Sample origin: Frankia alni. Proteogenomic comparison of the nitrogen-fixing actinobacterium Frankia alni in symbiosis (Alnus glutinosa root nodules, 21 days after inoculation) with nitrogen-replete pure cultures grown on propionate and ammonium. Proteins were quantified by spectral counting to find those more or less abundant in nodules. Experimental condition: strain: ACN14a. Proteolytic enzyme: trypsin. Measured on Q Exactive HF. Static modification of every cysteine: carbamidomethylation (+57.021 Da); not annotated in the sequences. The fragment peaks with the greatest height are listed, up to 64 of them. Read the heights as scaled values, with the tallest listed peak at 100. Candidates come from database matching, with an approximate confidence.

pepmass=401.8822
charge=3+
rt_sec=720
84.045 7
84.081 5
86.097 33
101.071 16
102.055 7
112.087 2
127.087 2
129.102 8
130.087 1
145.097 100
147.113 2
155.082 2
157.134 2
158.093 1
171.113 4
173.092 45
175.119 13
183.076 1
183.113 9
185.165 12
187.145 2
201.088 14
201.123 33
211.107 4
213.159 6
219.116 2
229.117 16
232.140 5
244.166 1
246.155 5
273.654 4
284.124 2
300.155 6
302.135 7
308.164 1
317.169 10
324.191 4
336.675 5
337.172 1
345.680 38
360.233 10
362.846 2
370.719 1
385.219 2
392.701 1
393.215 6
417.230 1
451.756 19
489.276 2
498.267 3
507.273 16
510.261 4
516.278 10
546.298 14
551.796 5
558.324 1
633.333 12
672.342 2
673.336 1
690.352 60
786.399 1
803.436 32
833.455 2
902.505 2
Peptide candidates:
#1 TAEVLGSGEKGR (prob. 99%)
Molecular formula: C49H86N16O19; Calculated monoisotopic mass: 1202.6255 Da; Matched intensity: 88%; Bonds covered: 11 of 11; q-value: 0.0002; From protein: Fructose-bisphosphate aldolase (fbaA, Q0RBA8); Residues: 190-201
Identified fragments:
| m/z | ion |
|---|---|
| 145.097 | a2 |
| 690.352 | y7 |
| 173.092 | b2 |
| 345.680 | y7++ |
| 201.123 | int. EV-CO |
| 86.097 | L/I immonium |
| 803.436 | y8 |
| 451.756 | y9++ |
| 229.117 | int. EV |
| 507.273 | y10-H2O++ |
| 546.298 | y5 |
| 201.088 | int. AE |
| 175.119 | y1 |
| 185.165 | int. VL-CO |
| 633.333 | y6 |
| 360.233 | y3 |
| 317.169 | y6++ |
| 516.278 | y10++ |
| 102.055 | E immonium |
| 84.045 | E-H2O immonium |
| 302.135 | b3 |
| 393.215 | y8-H2O++ |
| 300.155 | int. AEV |
| 213.159 | int. VL |
| 232.140 | y2 |
| 551.796 | y11++ |
| 84.081 | K-NH3 immonium |
| 336.675 | y7-H2O++ |
| 171.113 | int. LG |
| 211.107 | int. EV-H2O |
| 273.654 | y5++ |
| 155.082 | b2-H2O |
| 489.276 | y4 |
| 902.505 | y9 |
| 284.124 | b3-H2O |
| 112.087 | R-NH3 immonium |
| 672.342 | y7-H2O |
| 158.093 | y1-NH3 |
| 308.164 | y6-H2O++ |
| 183.076 | int. AE-H2O |